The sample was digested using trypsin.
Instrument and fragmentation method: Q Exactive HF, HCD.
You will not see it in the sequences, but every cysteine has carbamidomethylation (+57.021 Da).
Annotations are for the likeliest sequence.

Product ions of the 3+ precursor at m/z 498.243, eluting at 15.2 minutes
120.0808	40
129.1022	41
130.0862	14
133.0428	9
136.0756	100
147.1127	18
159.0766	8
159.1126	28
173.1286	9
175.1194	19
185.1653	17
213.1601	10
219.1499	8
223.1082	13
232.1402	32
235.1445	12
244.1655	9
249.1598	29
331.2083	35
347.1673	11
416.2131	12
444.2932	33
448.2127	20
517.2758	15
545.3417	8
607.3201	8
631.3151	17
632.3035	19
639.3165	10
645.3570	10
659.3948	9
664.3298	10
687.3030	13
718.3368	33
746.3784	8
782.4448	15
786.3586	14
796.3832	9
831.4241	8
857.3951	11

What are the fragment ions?
* 331.2083 = y3
* 444.2932 = y4
* 232.1402 = y2
* 175.1194 = y1
* 687.3030 = b6
* 639.3165 = y11^2+
* 545.3417 = y5
* 607.3201 = y11-CH4SO^2+

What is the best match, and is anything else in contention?
TNDRAEM(ox)NTLVGR
Match probability: 0.99

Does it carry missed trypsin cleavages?
1 in total, after R4.

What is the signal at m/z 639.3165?
m/z 639.3165 corresponds to y11^2+, i.e. the last 11 residues (DRAEMNTLVGR), charge 2+.

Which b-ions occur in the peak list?
b6.

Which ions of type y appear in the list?
y1, y2, y3, y4, y5 and y11.